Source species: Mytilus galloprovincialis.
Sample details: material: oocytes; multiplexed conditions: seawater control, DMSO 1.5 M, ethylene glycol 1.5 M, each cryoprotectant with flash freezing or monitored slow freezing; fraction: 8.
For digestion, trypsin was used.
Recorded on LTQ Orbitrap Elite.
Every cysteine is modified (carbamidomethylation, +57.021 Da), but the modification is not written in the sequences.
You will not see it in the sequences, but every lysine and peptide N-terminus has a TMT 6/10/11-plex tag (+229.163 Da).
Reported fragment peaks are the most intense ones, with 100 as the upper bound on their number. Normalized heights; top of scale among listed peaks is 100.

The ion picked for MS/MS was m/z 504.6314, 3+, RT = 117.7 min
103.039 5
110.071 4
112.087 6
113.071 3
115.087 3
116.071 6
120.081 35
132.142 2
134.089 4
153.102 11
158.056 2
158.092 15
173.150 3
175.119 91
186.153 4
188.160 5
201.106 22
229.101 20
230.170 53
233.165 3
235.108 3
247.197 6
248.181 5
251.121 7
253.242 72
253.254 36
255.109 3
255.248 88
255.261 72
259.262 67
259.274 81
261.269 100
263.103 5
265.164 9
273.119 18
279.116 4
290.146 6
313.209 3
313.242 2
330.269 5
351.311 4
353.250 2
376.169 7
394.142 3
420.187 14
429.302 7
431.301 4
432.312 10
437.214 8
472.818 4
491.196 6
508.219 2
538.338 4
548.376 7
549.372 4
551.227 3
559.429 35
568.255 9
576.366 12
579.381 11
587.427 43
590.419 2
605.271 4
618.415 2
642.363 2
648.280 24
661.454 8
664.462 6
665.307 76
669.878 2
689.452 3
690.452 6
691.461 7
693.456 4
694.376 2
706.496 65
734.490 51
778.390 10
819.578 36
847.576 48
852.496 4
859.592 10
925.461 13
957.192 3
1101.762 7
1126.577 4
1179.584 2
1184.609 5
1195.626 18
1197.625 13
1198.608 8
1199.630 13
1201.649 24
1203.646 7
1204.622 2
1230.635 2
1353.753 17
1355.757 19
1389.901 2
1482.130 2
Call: KFIPMFDR [99%]
PTMs: only the fixed ones | Elemental formula: C66[13C]8H116N14[15N]2O15S | Precursor mass error: -0.8 ppm | Backbone bonds with an ion: 7 of 7 | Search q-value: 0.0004 | Protein: 10 kDa heat shock protein, mitochondrial (MGAL_10B046844, A0A8B6GRZ3) | Measured neutral mass: 1510.872 Da | Order taken from the database: none
Peaks accounted for: 175.119 is y1, 290.146 is y2, 437.214 is y3, 568.255 is y4, 665.307 is y5, 778.390 is y6, 925.461 is y7, 587.427 is b1, 734.490 is b2, 847.576 is b3, 472.818 is b4(2+), 538.338 is b5(2+), 158.092 is y1-NH3, 273.119 is y2-NH3, 420.187 is y3-NH3, 551.227 is y4-NH3, 648.280 is y5-NH3, 559.429 is a1, 706.496 is a2, 819.578 is a3, 376.169 is PMF internal, 394.142 is MFD internal, 491.196 is PMFD internal, 112.087 is immonium R-NH3, 120.081 is immonium F, 230.170 is whole tag